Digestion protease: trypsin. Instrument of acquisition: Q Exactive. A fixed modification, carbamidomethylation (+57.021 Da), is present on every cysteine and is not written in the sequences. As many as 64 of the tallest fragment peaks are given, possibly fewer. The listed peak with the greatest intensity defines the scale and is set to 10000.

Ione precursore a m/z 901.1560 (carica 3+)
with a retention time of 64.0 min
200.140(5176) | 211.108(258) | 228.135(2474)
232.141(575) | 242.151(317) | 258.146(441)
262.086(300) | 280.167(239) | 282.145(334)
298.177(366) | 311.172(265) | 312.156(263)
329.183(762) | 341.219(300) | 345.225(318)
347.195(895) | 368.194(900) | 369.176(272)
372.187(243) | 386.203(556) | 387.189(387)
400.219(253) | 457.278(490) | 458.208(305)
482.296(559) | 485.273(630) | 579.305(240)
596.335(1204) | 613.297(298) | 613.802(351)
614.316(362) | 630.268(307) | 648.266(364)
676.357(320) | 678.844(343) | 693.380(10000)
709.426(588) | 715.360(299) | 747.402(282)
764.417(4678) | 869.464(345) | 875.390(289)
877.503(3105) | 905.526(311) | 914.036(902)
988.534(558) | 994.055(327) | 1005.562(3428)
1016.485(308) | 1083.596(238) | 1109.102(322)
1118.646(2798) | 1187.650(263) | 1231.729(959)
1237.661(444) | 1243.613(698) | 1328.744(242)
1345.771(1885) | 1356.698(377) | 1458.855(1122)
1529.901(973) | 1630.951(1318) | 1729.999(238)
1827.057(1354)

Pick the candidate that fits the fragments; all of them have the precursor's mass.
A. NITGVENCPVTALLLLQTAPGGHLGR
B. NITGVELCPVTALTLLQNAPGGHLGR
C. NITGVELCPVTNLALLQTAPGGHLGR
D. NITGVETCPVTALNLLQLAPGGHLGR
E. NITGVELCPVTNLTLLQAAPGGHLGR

The answer is D.

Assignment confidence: confident, 99%
Labelled peaks:
- 200.140: a2
- 211.108: b2-NH3
- 228.135: b2
- 232.141: y2
- 242.151: LQ internal
- 258.146: TGV internal
- 262.086: TC internal
- 280.167: PVT-H2O internal
- 298.177: PVT internal
- 311.172: b3-H2O
- 312.156: b3-NH3
- 329.183: b3
- 341.219: LNL internal
- 345.225: y3
- 347.195: y7^2
- 368.194: b4-H2O
- 369.176: b4-NH3
- 386.203: b4
- 387.189: TGVE internal
- 400.219: TALN internal
- 457.278: a5
- 458.208: TCPV internal
- 482.296: PVTAL internal
- 485.273: b5
- 579.305: y6-NH3
- 596.335: y6
- 614.316: b6
- 676.357: y7-NH3
- 693.380: y7
- 715.360: b7
- 764.417: y8
- 875.390: b8
- 877.503: y9
- 905.526: y18-NH3^2
- 914.036: y18^2
- 988.534: y10-NH3
- 994.055: y19^2
- 1005.562: y10
- 1109.102: y21^2
- 1118.646: y11
- 1231.729: y12
- 1237.661: y24^2
- 1243.613: b12
- 1328.744: y13-NH3
- 1345.771: y13
- 1356.698: b13
- 1458.855: y14
- 1529.901: y15
- 1630.951: y16
- 1729.999: y17
- 1827.057: y18